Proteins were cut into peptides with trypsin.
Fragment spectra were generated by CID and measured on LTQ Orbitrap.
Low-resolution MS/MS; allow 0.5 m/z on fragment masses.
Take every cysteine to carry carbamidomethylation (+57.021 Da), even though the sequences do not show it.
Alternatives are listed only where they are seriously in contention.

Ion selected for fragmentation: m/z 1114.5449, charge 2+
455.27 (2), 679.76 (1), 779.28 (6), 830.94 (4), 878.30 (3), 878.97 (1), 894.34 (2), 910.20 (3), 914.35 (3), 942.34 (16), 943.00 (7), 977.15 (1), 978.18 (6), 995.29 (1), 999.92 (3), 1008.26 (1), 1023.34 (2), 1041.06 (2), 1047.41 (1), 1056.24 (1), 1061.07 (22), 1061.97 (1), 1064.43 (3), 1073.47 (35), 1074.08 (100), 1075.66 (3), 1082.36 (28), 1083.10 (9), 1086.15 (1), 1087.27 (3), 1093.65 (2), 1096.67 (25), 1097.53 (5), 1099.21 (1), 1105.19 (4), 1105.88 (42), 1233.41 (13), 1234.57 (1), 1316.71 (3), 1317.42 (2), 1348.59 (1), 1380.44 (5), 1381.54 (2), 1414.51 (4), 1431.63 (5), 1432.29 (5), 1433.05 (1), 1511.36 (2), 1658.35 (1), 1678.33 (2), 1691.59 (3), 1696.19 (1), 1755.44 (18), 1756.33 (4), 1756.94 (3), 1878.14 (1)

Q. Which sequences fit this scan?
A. QTDKPFMM(ox)PIEDVFSITGR, 0.90; QTDKPFM(ox)MPIEDVFSITGR, 0.10
These differ only in where the modification sits.

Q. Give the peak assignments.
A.
mz,ion
779.28,y7
878.30,y15^2+
894.34,y8
942.34,y16^2+
978.18,b8-17
999.92,y17^2+
1105.88,precursor-18^2+
1233.41,y11
1234.57,y11 isotope
1317.42,b11-17
1380.44,y12
1381.54,y12 isotope
1432.29,b12-17